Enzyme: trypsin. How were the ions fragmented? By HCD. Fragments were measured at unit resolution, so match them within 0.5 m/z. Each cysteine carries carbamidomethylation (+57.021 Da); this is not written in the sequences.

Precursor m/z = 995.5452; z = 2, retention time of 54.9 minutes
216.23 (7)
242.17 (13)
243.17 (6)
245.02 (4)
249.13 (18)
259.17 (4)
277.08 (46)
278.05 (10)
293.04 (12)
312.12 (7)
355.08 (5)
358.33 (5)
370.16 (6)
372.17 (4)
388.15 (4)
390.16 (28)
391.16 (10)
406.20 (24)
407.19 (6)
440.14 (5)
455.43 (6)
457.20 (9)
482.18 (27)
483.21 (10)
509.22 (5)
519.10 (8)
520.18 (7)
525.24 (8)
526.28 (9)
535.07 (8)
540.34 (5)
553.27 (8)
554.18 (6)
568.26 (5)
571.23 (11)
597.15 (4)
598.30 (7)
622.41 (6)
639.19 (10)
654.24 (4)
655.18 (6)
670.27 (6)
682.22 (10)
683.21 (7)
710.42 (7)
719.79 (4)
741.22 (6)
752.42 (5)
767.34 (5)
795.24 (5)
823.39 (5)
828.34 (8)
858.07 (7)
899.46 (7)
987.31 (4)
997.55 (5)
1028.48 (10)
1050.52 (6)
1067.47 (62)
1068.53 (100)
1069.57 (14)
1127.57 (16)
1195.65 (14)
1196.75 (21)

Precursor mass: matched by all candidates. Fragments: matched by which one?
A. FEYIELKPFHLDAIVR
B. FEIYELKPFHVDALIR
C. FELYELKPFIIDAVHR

The answer is C, FELYELKPFIIDAVHR. In terms of matched b and y ions, the counts are 12 for A, 11 for B and 15 for C.

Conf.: 99%
Annotation: 312.12: y2, 482.18: y4, 597.15: y5, 710.42: y6, 823.39: y7, 1067.47: y9, 1195.65: y10, 598.30: y10²⁺, 277.08: b2, 390.16: b3, 553.27: b4, 682.22: b5, 795.24: b6, 1050.52: y9-NH3, 259.17: b2-H2O, 372.17: b3-H2O, 249.13: a2, 525.24: a4, 654.24: a5, 767.34: a6, 391.16: b3 isotope, 483.21: y4 isotope